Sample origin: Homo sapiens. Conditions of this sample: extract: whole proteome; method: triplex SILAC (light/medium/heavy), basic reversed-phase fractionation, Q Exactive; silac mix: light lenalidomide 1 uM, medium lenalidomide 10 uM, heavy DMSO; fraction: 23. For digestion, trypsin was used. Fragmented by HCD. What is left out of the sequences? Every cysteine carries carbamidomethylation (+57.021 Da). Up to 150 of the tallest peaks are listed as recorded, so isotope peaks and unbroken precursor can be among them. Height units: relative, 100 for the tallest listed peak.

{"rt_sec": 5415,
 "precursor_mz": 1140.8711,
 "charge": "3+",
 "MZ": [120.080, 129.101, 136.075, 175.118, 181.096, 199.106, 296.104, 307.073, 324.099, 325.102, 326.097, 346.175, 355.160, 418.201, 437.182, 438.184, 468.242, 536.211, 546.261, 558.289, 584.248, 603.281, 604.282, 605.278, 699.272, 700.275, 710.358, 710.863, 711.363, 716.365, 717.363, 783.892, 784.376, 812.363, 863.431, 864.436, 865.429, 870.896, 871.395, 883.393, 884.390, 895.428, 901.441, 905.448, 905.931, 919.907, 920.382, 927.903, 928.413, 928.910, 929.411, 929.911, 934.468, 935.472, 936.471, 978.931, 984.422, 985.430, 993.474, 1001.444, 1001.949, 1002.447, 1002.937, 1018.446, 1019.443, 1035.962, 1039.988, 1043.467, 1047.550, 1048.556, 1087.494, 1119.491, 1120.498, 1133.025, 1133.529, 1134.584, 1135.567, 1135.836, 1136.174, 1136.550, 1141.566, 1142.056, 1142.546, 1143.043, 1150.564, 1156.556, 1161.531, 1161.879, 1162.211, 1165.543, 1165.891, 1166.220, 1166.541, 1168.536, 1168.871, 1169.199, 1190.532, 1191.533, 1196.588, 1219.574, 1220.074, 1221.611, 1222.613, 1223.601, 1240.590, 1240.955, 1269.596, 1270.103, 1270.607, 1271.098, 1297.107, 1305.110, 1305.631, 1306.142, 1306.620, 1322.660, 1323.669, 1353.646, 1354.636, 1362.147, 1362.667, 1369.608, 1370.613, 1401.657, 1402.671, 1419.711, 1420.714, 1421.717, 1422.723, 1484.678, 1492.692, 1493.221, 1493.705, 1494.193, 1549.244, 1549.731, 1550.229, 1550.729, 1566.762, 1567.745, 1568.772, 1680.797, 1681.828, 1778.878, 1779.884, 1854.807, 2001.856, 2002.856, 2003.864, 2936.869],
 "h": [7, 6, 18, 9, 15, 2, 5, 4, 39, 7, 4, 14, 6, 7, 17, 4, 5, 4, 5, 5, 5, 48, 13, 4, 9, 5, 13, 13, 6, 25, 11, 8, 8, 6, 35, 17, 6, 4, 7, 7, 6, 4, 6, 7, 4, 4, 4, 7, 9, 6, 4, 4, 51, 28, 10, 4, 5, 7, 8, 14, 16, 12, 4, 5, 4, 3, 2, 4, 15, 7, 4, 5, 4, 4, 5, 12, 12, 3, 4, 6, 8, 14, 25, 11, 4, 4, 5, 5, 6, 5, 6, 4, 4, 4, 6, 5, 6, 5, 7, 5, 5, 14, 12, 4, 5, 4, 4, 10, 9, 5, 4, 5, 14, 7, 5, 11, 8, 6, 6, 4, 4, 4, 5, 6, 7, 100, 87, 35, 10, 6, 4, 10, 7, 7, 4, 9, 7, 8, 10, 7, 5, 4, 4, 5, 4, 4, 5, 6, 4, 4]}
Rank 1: YCIFDLATGKAEQENNFPTSSIAFLGQNER (high)
Calculated monoisotopic mass: 3419.6092 Da
Bond coverage: 21 of 29
Neutral mass: 3419.591 Da
Stretches of unproven order: Y1-C2, T8-A11, E12-N15, N28-E29
Peaks accounted for: 120.08 (immonium F), 136.08 (immonium Y), 175.12 (y1), 181.10 (internal PT-18), 199.11 (internal PT), 296.10 (a2), 324.10 (b2), 325.10 (b2 M+1), 346.18 (internal FPT), 418.20 (y3), 437.18 (b3), 438.18 (b3 M+1), 536.21 (internal CIFD), 546.26 (y4), 584.25 (b4), 603.28 (y5), 604.28 (y5 M+1), 699.27 (b5), 700.28 (b5 M+1), 710.36 (y13(2+)), 710.86 (y13(2+) M+1), 711.36 (y13(2+) M+2), 716.37 (y6), 717.36 (y6 M+1), 783.89 (y14(2+)), 812.36 (b6), 863.43 (y7), 864.44 (y7 M+1), 870.90 (b15(2+)), 871.40 (b15(2+) M+1), 883.39 (b7), 884.39 (b7 M+1), 927.90 (b16(2+)), 928.41 (b16(2+) M+1), 928.91 (b16(2+) M+2), 929.41 (b16(2+) M+3), 934.47 (y8), 935.47 (y8 M+1), 936.47 (y8 M+2), 1001.44 (b17(2+)), 1001.95 (b17(2+) M+1), 1002.45 (b17(2+) M+2), 1047.55 (y9), 1048.56 (y9 M+1), 1134.58 (y10), 1221.61 (y11), 1222.61 (y11 M+1), 1240.59 (b11), 1269.60 (y23(2+)), 1270.10 (y23(2+) M+1), 1270.61 (y23(2+) M+2), 1271.10 (y23(2+) M+3), 1305.11 (y24(2+)), 1305.63 (y12-17), 1322.66 (y12), 1323.67 (y12 M+1), 1402.67 (y13-17), 1419.71 (y13), 1420.71 (y13 M+1), 1421.72 (y13 M+2), 1422.72 (y13 M+3), 1492.69 (y27(2+)), 1493.71 (b27-17(2+)), 1549.24 (y28(2+)), 1566.76 (y14), 1854.81 (b16)